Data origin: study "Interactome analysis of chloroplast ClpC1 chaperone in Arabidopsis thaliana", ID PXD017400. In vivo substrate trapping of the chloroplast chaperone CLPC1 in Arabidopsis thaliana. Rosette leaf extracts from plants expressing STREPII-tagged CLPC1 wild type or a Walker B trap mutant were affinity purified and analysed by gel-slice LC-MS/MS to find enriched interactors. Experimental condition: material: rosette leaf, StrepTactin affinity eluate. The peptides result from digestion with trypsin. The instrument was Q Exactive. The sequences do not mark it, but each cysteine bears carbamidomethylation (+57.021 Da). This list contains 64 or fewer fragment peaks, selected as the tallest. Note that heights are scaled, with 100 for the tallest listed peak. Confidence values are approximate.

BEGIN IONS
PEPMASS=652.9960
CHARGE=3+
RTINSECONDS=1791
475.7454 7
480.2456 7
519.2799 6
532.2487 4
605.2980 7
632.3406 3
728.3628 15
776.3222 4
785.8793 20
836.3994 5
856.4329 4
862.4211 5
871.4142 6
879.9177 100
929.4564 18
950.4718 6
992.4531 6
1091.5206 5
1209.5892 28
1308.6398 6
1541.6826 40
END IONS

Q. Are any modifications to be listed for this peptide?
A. No, none to report.

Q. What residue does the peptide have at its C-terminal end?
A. K, lysine.

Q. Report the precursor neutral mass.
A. In daltons, 1955.966, from (m/z − 1.00728) × 3.

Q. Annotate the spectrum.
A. 480.2456 y4, 519.2799 y9²⁺, 1209.5892 y11, 605.2980 y11²⁺, 1308.6398 y12, 728.3628 y13²⁺, 785.8793 y14²⁺, 836.3994 y15²⁺, 879.9177 y16²⁺, 929.4564 y17²⁺, 871.4142 y16-NH3²⁺

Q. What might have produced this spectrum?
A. {"VVSTDFVGDNRSSIFDAK": "firm, 99%"}

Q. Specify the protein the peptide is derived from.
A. Glyceraldehyde-3-phosphate dehydrogenase GAPC2, cytosolic (GAPC2, Q9FX54), residues 285 to 302 (shared; other genes: 7).